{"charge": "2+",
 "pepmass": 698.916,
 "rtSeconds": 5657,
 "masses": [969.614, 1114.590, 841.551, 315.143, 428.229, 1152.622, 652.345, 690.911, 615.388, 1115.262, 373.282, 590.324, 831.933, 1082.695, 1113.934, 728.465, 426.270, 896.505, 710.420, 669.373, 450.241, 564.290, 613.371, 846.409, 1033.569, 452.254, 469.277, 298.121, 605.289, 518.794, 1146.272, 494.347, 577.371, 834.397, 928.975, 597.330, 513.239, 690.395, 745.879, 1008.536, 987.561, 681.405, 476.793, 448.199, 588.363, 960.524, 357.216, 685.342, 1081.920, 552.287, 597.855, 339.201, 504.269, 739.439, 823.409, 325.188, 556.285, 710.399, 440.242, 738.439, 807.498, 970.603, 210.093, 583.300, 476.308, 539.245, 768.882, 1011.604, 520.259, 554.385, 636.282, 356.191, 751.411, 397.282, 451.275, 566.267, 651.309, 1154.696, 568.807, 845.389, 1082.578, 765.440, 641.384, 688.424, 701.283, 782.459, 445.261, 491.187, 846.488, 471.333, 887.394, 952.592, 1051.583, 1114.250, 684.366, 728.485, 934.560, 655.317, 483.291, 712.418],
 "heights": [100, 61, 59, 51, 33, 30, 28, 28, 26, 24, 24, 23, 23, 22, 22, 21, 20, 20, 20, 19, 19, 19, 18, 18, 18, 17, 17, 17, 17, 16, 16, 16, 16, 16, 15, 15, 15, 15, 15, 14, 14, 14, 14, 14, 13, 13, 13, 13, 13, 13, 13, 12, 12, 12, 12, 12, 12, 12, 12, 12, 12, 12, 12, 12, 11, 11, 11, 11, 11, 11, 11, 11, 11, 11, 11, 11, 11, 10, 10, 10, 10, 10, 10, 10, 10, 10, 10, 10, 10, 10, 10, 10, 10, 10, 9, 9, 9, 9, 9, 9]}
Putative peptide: WGAIQILNQLLK [confident, 99%]
Mods: none; Molecular formula: C66H109N17O16; Theoretical neutral mass: 1395.8238 Da; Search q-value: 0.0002
Peak assignments: 315.143 = b(3)+, 356.191 = internal-LNQ, 373.282 = y(3)+, 426.270 = internal-AIQI, 428.229 = b(4)+, 469.277 = internal-QILN, 476.793 = y(8)-NH3++, 556.285 = b(5)+, 577.371 = y(10)++, 615.388 = y(5)+, 652.345 = b(6)-NH3+, 669.373 = b(6)+, 728.465 = y(6)+, 765.440 = b(7)-NH3+, 782.459 = b(7)+, 841.551 = y(7)+, 896.505 = b(8)+, 952.592 = y(8)-NH3+, 969.614 = y(8)+, 1082.695 = y(9)+

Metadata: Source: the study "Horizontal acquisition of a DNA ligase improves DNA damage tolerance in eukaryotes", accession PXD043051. Derived from Adineta vaga. Sample details: material: whole animal soluble protein extract. Protease for the digest: trypsin. Analysis was carried out on timsTOF Pro.